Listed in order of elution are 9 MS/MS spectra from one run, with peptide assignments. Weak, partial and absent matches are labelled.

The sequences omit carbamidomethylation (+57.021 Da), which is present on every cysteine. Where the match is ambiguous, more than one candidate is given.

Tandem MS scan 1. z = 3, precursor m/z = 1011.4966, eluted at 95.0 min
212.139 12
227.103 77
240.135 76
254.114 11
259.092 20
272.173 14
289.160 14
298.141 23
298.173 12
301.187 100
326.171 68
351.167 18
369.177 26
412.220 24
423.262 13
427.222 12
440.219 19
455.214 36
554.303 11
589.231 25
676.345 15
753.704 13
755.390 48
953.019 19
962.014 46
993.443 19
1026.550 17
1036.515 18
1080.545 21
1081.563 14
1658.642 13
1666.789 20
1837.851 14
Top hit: EAAPAAPAPERVEGEAASSSAPEVPVEEPGK picked at isotope +3, low
Ion assignments:
301.187	y3
240.135	internal AAP
326.171	internal PEV
755.390	y7
455.214	internal PVEE
369.177	b4
412.220	y4-H2O
298.141	internal APE
1080.545	y10
1666.789	y17-NH3
440.219	b5
351.167	b4-H2O
254.114	b3-H2O

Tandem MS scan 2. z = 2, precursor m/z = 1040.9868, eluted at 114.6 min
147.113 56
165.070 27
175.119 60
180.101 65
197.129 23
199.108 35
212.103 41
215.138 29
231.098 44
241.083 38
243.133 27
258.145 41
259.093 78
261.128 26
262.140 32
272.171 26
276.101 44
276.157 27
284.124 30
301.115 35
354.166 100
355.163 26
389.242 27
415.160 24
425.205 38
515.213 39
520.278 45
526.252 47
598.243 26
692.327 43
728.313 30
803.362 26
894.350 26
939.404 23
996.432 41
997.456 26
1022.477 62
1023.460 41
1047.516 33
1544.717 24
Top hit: EELM[Oxidation]QGDTILNQGDMLEK picked at isotope +1, fairly high
Monoisotopic mass: 2078.9500 Da | Protein's organism: Chlamydomonas reinhardtii
Ion assignments:
354.166	b3-H2O
259.093	b2
147.113	y1
520.278	y4
231.098	a2
692.327	y6
258.145	y2-H2O
241.083	b2-H2O
301.115	internal QGD
1047.516	y9
276.157	y2
389.242	y3
803.362	y7-NH3
1544.717	y14-NH3
415.160	internal NQGD

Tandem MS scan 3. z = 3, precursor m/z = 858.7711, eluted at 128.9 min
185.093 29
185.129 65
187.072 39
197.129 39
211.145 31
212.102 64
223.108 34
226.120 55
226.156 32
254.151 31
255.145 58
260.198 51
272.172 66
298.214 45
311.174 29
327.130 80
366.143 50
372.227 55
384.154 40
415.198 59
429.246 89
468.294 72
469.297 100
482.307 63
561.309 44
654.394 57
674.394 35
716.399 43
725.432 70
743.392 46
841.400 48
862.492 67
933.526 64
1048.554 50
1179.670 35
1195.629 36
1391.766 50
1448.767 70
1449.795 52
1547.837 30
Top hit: GPGGDVGEEAGVVGPVFDAHATAPLPR picked at isotope +2, high
Monoisotopic mass: 2571.2718 Da | Protein's organism: Chlamydomonas reinhardtii
Ion assignments:
327.130	internal PGGD
725.432	y7
1448.767	y14
862.492	y8
272.172	y2
212.102	b3
933.526	y9
482.307	y4
255.145	y2-NH3
654.394	y6
1048.554	y10
366.143	b5-H2O
384.154	b5
187.072	internal GE
197.129	internal PV
1195.629	y11
254.151	internal VGP
211.145	internal PL
1547.837	y15

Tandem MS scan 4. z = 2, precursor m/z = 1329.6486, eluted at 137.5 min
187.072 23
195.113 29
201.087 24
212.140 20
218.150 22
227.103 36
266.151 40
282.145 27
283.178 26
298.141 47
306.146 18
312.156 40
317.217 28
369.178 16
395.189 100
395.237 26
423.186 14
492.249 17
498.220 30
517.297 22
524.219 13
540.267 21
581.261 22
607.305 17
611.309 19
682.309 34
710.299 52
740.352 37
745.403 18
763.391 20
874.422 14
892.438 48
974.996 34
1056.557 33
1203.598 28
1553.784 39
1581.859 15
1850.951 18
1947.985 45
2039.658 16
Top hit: GEEPPAEPPSLPDGVEPVDVEAEVAK picked at isotope +1, fairly high
Monoisotopic mass: 2656.2756 Da | Protein's organism: Chlamydomonas reinhardtii
Ion assignments:
710.299	b7
298.141	internal PAE
1947.985	y19
312.156	internal PVD
266.151	internal PPA
1553.784	y15
682.309	a7
1056.557	y10
498.220	internal PDGVE
317.217	y3
282.145	internal PPS
187.072	b2
517.297	y5
218.150	y2
581.261	b6
540.267	internal PVDVE
1850.951	y18
745.403	y7
492.249	internal PPAEP
607.305	internal PPSLPD
369.178	internal PDGV

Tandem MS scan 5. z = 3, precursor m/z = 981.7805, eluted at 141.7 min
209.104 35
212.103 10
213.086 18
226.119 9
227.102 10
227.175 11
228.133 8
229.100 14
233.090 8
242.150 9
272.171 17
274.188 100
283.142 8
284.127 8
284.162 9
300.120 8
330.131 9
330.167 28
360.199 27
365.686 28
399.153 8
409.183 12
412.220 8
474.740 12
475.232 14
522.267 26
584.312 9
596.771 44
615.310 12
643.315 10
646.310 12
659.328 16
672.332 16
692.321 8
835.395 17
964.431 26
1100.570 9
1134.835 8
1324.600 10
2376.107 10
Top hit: HAEALHAFAEDVYYCSLEYGPEDVR picked at isotope +2, high
Monoisotopic mass: 2940.3025 Da | Protein's organism: Chlamydomonas reinhardtii
Ion assignments:
274.188	y2
596.771	b11^2+
209.104	b2
330.167	b6^2+
365.686	b7^2+
522.267	b5
964.431	y8
835.395	y7
672.332	y6
659.328	b6
646.310	b12^2+
615.310	y5
474.740	b9^2+
409.183	b4
227.102	internal PE
399.153	internal GPED
284.127	internal GPE

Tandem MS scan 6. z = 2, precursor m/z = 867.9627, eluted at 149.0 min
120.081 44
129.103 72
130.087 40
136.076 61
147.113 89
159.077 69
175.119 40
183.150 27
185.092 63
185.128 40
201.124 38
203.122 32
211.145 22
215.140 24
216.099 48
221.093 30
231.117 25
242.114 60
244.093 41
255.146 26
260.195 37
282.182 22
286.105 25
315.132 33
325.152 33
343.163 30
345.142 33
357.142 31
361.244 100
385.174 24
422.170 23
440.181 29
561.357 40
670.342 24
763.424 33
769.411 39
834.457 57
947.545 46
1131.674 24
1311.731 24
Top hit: TGTTNEALLASDTVTLK, high
Monoisotopic mass: 1733.9047 Da
Ion assignments:
361.244	y3
147.113	y1
129.103	y1-H2O
159.077	b2
242.114	b3-H2O
834.457	y8
947.545	y9
130.087	y1-NH3
561.357	y5
260.195	y2
763.424	y7
315.132	internal NEA
345.142	internal TNE
343.163	b4-H2O
1131.674	y11

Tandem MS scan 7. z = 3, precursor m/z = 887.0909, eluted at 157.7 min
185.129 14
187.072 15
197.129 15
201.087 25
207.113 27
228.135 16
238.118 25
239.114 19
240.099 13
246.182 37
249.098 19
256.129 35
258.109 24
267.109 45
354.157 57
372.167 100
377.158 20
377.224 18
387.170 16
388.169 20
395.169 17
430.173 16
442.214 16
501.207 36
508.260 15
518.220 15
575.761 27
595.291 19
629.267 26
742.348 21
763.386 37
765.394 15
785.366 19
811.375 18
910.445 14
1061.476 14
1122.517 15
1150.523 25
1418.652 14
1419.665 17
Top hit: AYHEQLSVAEITNAAFEPASMMVK with a sodium ion in place of a proton (+21.982 Da) (unlocalised), low
Ion assignments:
372.167	b3
354.157	b3-H2O
267.109	internal HE
246.182	y2
763.386	y7
501.207	b4
256.129	internal PAS
207.113	a2
629.267	b5
238.118	internal PAS-H2O
201.087	internal AE
258.109	internal EQ
742.348	b6
377.158	internal HEQ-H2O
595.291	y5
239.114	internal HE-CO
249.098	internal HE-H2O
811.375	b7-H2O
377.224	y3
1419.665	y13 13C
395.169	internal HEQ
387.170	internal PASM
430.173	internal YHE
508.260	y4
910.445	b8-H2O
1418.652	y13
1061.476	y9
240.099	internal EQ-H2O

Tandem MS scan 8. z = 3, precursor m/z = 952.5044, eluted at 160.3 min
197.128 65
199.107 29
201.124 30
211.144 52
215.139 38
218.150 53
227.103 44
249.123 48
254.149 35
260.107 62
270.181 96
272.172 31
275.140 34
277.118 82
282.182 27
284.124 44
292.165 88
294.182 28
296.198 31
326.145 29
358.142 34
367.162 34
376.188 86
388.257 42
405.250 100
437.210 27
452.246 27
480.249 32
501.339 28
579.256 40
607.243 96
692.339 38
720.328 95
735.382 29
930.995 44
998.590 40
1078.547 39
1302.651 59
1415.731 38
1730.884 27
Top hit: YKLPADEGHLPMEVEFPEGTIIGLAK picked at isotope +1, fairly high
Monoisotopic mass: 2853.4623 Da | Protein's organism: Chlamydomonas reinhardtii
Ion assignments:
405.250	b3
607.243	internal PADEGH
292.165	b2
376.188	internal VEF
218.150	y2
284.124	internal PAD
388.257	y4
998.590	y10
358.142	internal PME
275.140	b2-NH3
201.124	y2-NH3
501.339	y5
282.182	internal LPA

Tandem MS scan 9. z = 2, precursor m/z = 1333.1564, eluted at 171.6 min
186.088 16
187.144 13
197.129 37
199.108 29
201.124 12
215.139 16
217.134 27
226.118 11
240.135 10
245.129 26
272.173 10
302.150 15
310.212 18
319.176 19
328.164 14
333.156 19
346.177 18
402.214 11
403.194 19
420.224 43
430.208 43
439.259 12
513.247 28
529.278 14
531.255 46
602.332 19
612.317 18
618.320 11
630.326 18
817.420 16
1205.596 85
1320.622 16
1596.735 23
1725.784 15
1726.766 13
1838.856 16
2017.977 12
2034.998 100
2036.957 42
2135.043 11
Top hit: TPFGQVPVLEFEDGSMLAQSGAIDR picked at isotope +1, high
Monoisotopic mass: 2663.2901 Da | Protein's organism: Chlamydomonas reinhardtii
Ion assignments:
2034.998	y19
1205.596	y12
531.255	b5
430.208	internal PFGQ
197.129	internal VP
199.108	b2
513.247	b5-H2O
217.134	internal PF-CO
245.129	internal PF
1596.735	y15
403.194	b4
333.156	internal FGQ
602.332	a6
630.326	b6
310.212	internal PVL
346.177	b3
612.317	b6-H2O
1838.856	y17
186.088	internal GQ
817.420	y8
1320.622	y13
302.150	internal PFG
1725.784	y16
328.164	b3-H2O
529.278	internal PFGQV
2017.977	y19-NH3
439.259	internal PVLE
618.320	y6

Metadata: organism=Chlamydomonas reinhardtii. The sample: strain: M32; genotype: wild type; material: isolated cilia. Protease for the digest: trypsin. Instrument used: Q Exactive HF. Fragmentation used: HCD.